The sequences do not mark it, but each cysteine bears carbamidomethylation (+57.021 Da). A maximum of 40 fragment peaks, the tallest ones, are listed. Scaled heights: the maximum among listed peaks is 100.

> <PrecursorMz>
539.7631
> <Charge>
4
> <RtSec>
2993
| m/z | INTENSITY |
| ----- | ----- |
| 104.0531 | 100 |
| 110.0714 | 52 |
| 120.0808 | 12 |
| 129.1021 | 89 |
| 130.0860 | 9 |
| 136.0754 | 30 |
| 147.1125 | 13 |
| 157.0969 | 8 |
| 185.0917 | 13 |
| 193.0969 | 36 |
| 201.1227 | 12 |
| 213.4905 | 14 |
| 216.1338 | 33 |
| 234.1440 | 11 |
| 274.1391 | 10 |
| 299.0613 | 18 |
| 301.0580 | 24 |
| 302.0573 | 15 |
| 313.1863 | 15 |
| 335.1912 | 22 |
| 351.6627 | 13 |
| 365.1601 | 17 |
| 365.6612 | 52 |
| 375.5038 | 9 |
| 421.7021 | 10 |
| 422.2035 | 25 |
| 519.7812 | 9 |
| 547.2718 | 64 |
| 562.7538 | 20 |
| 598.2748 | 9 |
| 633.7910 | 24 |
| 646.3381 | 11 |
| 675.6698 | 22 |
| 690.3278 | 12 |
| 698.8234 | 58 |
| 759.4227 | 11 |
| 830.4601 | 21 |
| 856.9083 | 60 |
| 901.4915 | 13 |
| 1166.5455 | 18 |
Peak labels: y1 +K = 147.11; y2 +S = 234.14; y3 +T = 335.19; y5 +PD = 547.27; y5^2+ = 274.14; y6 +V = 646.34; y7 +L = 759.42; y8 +A = 830.46; y9 +A = 901.49; y10^2+ +H = 519.78; y16^2+ = 856.91; y19^3+ +PSK = 675.67; y1-18 = 129.10; y1-17 = 130.09; y2-18 = 216.13; PS-28 internal = 157.10; PS internal = 185.09; PSK internal = 313.19; imm(M) = 104.05; imm(H) = 110.07; imm(F) = 120.08
Leading candidate: MPSKPGEDFEHAALVPDTSK - 0.99
Modified residues: none
Monoisotopic mass: 2155.0256 Da
Explained intensity: 59%
Cleavages seen: 11 of 19
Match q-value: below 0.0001
Taxon: Mus musculus
Residues whose order the peaks leave open: P2-K4, P5-E10, P16-D17

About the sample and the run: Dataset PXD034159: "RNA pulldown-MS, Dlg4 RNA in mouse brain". Organism: Mus musculus. The sample: material: brain lysate; extract: RNA pulldown eluate (biotin elution). For digestion, trypsin was used. MS used: Q Exactive HF.